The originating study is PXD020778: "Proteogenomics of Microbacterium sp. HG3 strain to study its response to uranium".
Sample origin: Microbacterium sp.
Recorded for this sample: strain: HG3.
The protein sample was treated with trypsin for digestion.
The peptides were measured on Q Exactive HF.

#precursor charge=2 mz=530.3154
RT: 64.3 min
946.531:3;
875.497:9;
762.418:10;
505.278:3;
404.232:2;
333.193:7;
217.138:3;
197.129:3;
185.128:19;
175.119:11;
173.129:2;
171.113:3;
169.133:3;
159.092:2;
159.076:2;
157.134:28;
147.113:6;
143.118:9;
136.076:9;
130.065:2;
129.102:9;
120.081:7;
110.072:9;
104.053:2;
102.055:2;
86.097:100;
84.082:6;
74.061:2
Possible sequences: {"LALGTVTAWK": "99%"}
Error: +3.6 ppm | Matched intensity: 81% | Backbone bonds with an ion: 7 of 9 | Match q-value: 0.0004
Fragment ions:
m/z 147.11: y1
m/z 333.19: y2
m/z 404.23: y3
m/z 505.28: y4
m/z 762.42: y7
m/z 875.50: y8
m/z 946.53: y9
m/z 185.13: b2
m/z 129.10: y1-H2O
m/z 157.13: a2
m/z 143.12: int LG-CO
m/z 159.08: int GT
m/z 171.11: int LG
m/z 74.06: Imm-T
m/z 84.08: Imm-K-NH3
m/z 86.10: Imm-L/I
m/z 159.09: Imm-W